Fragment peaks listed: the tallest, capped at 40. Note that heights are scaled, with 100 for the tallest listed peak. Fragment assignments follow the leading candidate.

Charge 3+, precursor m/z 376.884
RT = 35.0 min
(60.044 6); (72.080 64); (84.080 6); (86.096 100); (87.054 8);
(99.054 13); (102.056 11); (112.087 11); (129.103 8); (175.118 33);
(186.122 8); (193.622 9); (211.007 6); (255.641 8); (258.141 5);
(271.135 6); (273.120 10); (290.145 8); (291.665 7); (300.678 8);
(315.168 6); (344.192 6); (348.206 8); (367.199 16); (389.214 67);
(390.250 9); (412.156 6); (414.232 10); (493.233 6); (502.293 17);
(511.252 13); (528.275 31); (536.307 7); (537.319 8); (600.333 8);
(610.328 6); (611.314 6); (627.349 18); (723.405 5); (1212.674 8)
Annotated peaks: y1 at 175.118; y2 at 290.145; y3 at 389.214; y4 at 502.293; b2 at 258.141; b3 at 315.168; b4 at 414.232; b5 at 528.275; b6 at 627.349; y2-NH3 at 273.120; b5-NH3 at 511.252; b5-H2O^2+ at 255.641; b6-NH3 at 610.328; b7-NH3 at 723.405; Imm-V at 72.080; Imm-K-NH3 at 84.080; Imm-L/I at 86.096; Imm-N at 87.054; Imm-R-NH3 at 112.087
Best match: KEGVNVLVDR, confident
Chemical formula: C48H85N15O16; Bonds covered: 8 of 9; Protein's organism: Haloferax mediterranei; Neutral mass: 1127.630 Da; Order taken from the database: K1-E2

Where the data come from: The specimen is from Haloferax mediterranei ATCC 33500. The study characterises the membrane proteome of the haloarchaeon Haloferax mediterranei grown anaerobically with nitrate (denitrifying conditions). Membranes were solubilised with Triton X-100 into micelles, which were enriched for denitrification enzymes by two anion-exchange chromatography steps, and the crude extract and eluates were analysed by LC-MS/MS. Sample details: strain: R-4 (ATCC 33500); material: membrane fraction (detergent micelles); genotype: wild type; treatment: anaerobic with 50 mM nitrate (denitrifying); time: 6 days anaerobic incubation; medium: 20% salt water with 0.5% yeast extract; extract: Triton X-100 solubilised membrane proteins; method: reversed-phase peptide LC, positive ESI QTOF, Auto MS/MS. The protease used was trypsin. These are CID spectra.